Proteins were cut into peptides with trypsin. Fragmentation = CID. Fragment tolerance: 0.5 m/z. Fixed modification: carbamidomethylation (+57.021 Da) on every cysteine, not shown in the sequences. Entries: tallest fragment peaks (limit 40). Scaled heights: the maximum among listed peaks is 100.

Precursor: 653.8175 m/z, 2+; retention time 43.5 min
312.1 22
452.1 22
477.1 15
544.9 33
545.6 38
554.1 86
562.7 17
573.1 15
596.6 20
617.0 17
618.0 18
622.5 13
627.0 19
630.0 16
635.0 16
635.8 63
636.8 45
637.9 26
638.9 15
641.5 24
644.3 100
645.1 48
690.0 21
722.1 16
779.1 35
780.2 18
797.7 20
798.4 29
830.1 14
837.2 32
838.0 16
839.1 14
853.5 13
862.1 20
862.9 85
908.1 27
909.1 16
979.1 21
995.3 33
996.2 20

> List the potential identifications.
DPVSAFNVSADGK [high, 99%]

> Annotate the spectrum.
y5 477.1 | y7 690.0 | y8 837.2 | y9 908.1 | y10 995.3 | b3 312.1 | b6 617.0 | b8 830.1 | b5-H2O 452.1 | y8 isotope 838.0 | y9 isotope 909.1 | y10 isotope 996.2

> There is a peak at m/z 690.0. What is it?
The signal at m/z 690.0 corresponds to y7, namely the last 7 residues (NVSADGK), charge 1+.